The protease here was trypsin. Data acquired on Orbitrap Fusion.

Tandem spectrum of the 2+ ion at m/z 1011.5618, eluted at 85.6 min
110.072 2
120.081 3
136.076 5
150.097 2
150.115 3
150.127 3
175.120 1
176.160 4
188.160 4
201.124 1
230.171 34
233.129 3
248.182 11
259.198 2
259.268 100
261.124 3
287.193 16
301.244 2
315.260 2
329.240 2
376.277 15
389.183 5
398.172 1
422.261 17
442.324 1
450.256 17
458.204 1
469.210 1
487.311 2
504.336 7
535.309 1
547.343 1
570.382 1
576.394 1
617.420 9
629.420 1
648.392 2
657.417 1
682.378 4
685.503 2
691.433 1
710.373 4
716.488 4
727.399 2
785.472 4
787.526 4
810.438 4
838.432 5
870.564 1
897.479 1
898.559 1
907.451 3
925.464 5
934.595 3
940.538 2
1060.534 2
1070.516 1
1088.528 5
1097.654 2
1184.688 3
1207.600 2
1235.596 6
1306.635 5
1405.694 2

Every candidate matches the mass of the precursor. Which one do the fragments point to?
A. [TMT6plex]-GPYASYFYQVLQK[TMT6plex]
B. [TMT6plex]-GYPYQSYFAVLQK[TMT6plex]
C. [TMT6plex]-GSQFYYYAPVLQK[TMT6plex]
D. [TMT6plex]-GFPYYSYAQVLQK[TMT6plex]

[TMT6plex]-GYPYQSYFAVLQK[TMT6plex], choice B.

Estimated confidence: 99%
Explained peaks: 120.081 = Imm-F; 136.076 = Imm-Y; 230.171 = cleaved tag; 259.198 = a1; 287.193 = b1; 376.277 = y1; 389.183 = internal-PYQ; 398.172 = internal-SYF; 422.261 = a2; 450.256 = b2; 469.210 = internal-SYFA; 487.311 = y2-NH3; 504.336 = y2; 617.420 = y3; 682.378 = a4; 710.373 = b4; 716.488 = y4; 787.526 = y5; 810.438 = a5; 838.432 = b5; 907.451 = b6-H2O; 925.464 = b6; 934.595 = y6; 1060.534 = a7; 1070.516 = b7-H2O; 1088.528 = b7; 1097.654 = y7; 1184.688 = y8; 1207.600 = a8; 1235.596 = b8; 1306.635 = b9; 1405.694 = b10